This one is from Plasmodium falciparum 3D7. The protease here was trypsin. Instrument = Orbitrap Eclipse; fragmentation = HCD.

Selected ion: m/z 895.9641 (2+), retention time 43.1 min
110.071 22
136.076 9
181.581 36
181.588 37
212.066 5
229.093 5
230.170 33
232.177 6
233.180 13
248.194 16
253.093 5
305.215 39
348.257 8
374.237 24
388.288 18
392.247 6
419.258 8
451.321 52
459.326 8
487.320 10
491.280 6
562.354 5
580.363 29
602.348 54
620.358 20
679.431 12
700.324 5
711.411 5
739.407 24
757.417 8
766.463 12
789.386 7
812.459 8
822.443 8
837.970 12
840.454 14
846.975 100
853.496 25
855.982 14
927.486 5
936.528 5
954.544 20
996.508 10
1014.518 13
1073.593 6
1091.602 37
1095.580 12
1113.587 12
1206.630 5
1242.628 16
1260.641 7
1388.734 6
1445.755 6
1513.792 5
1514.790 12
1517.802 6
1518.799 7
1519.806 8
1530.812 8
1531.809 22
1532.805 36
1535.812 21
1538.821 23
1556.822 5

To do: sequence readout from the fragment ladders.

For precursor m/z 895.9641 and charge 2+: neutral mass 1789.914 Da.

y series (read from the C-terminus; start 19.018, water plus a proton):
y1 451.321: +432.303 = K(+304.21)
y2 580.363: +129.042 = E
y3 679.431: +99.068 = V
y4 766.463: +87.032 = S
y5 853.496: +87.033 = S
y6 954.544: +101.048 = T
y7 1091.602: +137.058 = H
y8 1206.630: +115.028 = D
MH+ minus the last y ion: 584.29 = a gap, not read here

These steps get as far as (584.29 Da)DHTSSVEK[TMTpro], leaving the gaps open.

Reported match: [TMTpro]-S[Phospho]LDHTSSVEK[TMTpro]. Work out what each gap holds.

The gap of 584.29 is [TMTpro]-S[Phospho]L, calculated 584.290.
Total: 1789.911 Da calculated, 1789.914 Da from the precursor.

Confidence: very strong, 99%
Peak annotations:
  110.071 immonium H
  253.093 internal-DH
  305.215 cleaved tag
  451.321 y1
  487.320 b2-H3PO4
  562.354 y2-H2O
  580.363 y2
  602.348 b3-H3PO4
  679.431 y3
  700.324 b3
  739.407 b4-H3PO4
  766.463 y4
  840.454 b5-H3PO4
  846.975 precursor-H3PO4++
  853.496 y5
  927.486 b6-H3PO4
  936.528 y6-H2O
  954.544 y6
  1014.518 b7-H3PO4
  1073.593 y7-H2O
  1091.602 y7
  1113.587 b8-H3PO4
  1206.630 y8
  1242.628 b9-H3PO4